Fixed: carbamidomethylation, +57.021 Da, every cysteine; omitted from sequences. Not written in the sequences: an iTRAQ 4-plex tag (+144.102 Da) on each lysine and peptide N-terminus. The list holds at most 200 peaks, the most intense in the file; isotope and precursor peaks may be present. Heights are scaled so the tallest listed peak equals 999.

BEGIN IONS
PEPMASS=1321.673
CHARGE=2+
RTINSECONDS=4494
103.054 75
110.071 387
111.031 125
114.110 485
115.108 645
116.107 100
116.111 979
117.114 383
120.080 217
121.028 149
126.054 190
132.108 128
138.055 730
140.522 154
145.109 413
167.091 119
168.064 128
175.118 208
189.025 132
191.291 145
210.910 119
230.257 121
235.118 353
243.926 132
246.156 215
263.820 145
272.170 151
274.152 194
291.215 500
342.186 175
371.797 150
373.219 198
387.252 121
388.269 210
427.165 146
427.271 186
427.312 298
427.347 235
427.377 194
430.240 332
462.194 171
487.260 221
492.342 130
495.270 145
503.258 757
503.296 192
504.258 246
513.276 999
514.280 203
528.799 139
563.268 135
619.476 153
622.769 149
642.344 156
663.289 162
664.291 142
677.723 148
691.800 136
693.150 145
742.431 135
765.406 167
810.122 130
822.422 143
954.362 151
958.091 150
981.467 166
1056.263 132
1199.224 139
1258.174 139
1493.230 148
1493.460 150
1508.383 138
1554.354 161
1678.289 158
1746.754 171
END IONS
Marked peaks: y_1 (175.118) | y_5 (503.258) | y_6 (663.289) | b_1 (274.152) | b_2 (373.219) | b_3 (430.240) | b_6 (765.406) | b_7 (822.422) | b_4-H2O (513.276) | a_1 (246.156) | Imm-H (110.071) | Imm-F (120.080) | cleaved tag (145.109) | tag reporter (114.110) | tag reporter (115.108) | tag reporter (116.107) | tag reporter (116.111) | tag reporter (117.114) | y_5 isotope (504.258) | b_4-H2O isotope (514.280) | y_6 isotope (664.291)
Sequence: EVGTPHGIILDSVDAAFICPGSSR
Confidence: fairly high, 90%
Not ruled out: n/a
PTMs: only the fixed ones; Intensity explained: 45%; Bond coverage: 8 of 23; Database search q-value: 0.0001; Species: Homo sapiens

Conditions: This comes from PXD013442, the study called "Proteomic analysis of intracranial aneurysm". The sample derives from Homo sapiens. Conditions of this sample: material: brain vessel tissue; groups in itraq mix: control and three intracranial aneurysm subgroups (pooled). Enzymatic digestion was performed using trypsin. The instrument in this experiment was LTQ Orbitrap; ions were fragmented by HCD.